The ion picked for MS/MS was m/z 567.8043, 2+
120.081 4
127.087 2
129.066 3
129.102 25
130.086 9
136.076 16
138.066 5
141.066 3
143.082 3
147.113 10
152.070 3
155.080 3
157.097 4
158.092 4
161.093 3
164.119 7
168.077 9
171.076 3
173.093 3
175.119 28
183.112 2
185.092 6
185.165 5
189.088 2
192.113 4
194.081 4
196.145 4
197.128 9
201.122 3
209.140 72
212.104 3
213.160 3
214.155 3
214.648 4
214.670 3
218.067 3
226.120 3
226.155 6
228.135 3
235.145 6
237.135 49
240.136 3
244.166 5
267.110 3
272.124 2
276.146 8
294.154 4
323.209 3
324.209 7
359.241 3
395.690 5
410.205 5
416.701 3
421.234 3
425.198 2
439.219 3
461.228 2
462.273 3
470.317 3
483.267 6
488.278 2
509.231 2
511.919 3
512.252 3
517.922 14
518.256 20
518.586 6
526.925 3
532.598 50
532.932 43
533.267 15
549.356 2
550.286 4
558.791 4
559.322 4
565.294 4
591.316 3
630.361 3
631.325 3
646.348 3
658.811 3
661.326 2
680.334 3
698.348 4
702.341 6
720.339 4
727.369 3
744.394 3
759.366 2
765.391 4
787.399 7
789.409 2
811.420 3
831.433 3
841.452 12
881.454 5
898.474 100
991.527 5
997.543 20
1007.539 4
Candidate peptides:
* HVGPNAAELAR [near certain]
Mods: none | Precursor mass error: -0.1 ppm | Share of listed intensity explained: 46% | Cleavages seen: 9 of 10 | Precursor neutral mass: 1133.594 Da | Order not shown by the fragments: L9-A10
Peak labels: 127.087 -> internal-GP-28, 129.102 -> internal-VG-28, 143.082 -> internal-AA, 155.080 -> internal-GP, 157.097 -> internal-VG, 158.092 -> y1-17, 175.119 -> y1, 209.140 -> a2, 212.104 -> internal-PN, 237.135 -> b2, 272.124 -> internal-AAE, 276.146 -> b3-18, 294.154 -> b3, 359.241 -> y3, 421.234 -> y8^2, 488.278 -> y4, 558.791 -> prec-18^2, 559.322 -> y5, 630.361 -> y6, 727.369 -> y7-17, 744.394 -> y7, 841.452 -> y8, 881.454 -> y9-17, 898.474 -> y9, 997.543 -> y10

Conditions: Proteolytic enzyme: trypsin. Mass spectrometer Q Exactive HF, fragmentation HCD.